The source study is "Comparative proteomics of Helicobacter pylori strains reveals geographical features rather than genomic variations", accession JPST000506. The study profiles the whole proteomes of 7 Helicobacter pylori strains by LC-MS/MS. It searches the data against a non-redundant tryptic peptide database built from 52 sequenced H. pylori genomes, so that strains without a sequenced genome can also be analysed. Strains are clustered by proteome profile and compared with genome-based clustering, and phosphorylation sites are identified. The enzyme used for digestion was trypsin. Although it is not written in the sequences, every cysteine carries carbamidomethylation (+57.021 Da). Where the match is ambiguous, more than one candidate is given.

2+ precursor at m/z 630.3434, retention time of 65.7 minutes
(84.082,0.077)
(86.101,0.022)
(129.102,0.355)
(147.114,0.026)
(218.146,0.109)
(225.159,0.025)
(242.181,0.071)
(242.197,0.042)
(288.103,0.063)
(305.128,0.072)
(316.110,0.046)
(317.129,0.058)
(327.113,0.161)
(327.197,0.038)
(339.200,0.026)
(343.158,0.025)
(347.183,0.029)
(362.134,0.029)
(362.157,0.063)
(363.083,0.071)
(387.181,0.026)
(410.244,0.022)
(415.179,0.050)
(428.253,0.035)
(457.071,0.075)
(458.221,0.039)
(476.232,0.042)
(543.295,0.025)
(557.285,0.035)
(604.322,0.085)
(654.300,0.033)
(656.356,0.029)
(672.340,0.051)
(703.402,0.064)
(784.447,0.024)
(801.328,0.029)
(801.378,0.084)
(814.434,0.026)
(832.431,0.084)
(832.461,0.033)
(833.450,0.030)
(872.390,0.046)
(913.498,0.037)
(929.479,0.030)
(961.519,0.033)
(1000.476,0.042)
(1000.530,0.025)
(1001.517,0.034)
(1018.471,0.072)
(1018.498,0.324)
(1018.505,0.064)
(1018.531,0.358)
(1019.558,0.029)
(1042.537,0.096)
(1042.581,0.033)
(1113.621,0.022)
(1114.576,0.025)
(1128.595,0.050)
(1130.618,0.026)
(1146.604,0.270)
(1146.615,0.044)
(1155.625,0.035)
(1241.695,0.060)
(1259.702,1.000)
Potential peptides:
#1 IKGEEVKEEAK | 0.99
Theoretical neutral mass: 1258.6769 Da
Error: -3.7 ppm
From protein: Signal recognition particle receptor FtsY (ftsY, A0ABD7CCX3)
Species: Helicobacter pylori
Measured neutral mass: 1258.672 Da
Residues whose order the peaks leave open: G3-E4
Fragment assignments:
(84.082,0.077) unassigned
(86.101,0.022) unassigned
(129.102,0.355) y1-H2O
(147.114,0.026) y1
(218.146,0.109) y2
(225.159,0.025) b2-NH3
(242.181,0.071) b2
(242.197,0.042) unassigned
(288.103,0.063) unassigned
(305.128,0.072) unassigned
(316.110,0.046) GEE internal
(317.129,0.058) unassigned
(327.113,0.161) unassigned
(327.197,0.038) unassigned
(339.200,0.026) unassigned
(343.158,0.025) unassigned
(347.183,0.029) unassigned
(362.134,0.029) unassigned
(362.157,0.063) unassigned
(363.083,0.071) unassigned
(387.181,0.026) unassigned
(410.244,0.022) b4-H2O
(415.179,0.050) GEEV internal
(428.253,0.035) b4
(457.071,0.075) unassigned
(458.221,0.039) y4-H2O
(476.232,0.042) y4
(543.295,0.025) unassigned
(557.285,0.035) b5
(604.322,0.085) y5
(654.300,0.033) unassigned
(656.356,0.029) b6
(672.340,0.051) unassigned
(703.402,0.064) y6
(784.447,0.024) b7
(801.328,0.029) unassigned
(801.378,0.084) unassigned
(814.434,0.026) y7-H2O
(832.431,0.084) y7
(832.461,0.033) unassigned
(833.450,0.030) unassigned
(872.390,0.046) unassigned
(913.498,0.037) b8
(929.479,0.030) unassigned
(961.519,0.033) unassigned
(1000.476,0.042) y9-H2O
(1000.530,0.025) unassigned
(1001.517,0.034) unassigned
(1018.471,0.072) unassigned
(1018.498,0.324) unassigned
(1018.505,0.064) y9
(1018.531,0.358) unassigned
(1019.558,0.029) unassigned
(1042.537,0.096) b9
(1042.581,0.033) unassigned
(1113.621,0.022) unassigned
(1114.576,0.025) unassigned
(1128.595,0.050) y10-H2O
(1130.618,0.026) unassigned
(1146.604,0.270) y10
(1146.615,0.044) unassigned
(1155.625,0.035) unassigned
(1241.695,0.060) unassigned
(1259.702,1.000) unassigned